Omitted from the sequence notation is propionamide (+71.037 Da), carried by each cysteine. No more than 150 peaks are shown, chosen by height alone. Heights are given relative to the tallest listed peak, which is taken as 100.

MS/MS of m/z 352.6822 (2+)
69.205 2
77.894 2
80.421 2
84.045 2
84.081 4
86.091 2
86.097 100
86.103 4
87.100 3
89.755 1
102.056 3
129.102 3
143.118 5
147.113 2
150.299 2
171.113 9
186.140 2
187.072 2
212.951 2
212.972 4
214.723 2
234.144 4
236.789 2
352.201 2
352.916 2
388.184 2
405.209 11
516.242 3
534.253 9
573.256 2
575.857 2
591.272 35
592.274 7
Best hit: LGEGNSK (near certain, 99%)
Modifications: none
Molecular formula: C28H49N9O12
Bonds covered: 5 of 6
Precursor neutral mass: 703.350 Da
Fragment ions:
ion	m/z
L/I immonium	86.097
y6	591.272
y4	405.209
y5	534.253
b2	171.113
y6 M+1	592.274
a2	143.118
y2	234.144
K-17 immonium	84.081
y1-18	129.102
E immonium	102.056
y5-18	516.242
L/I immonium M+1	87.100
y4-17	388.184
y1	147.113
int GE	187.072
y6-18	573.256
E-18 immonium	84.045

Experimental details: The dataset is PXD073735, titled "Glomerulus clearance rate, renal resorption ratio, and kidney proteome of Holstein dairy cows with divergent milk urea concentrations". The sample material stems from Bos taurus. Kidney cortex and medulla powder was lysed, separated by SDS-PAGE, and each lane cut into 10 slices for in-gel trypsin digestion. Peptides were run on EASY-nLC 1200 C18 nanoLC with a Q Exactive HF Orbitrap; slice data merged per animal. Experimental condition: strain: German Holstein; material: kidney cortex and medulla; medium: total mixed ration, 15% crude protein. The proteins were cleaved with trypsin. Instrument | Q Exactive HF.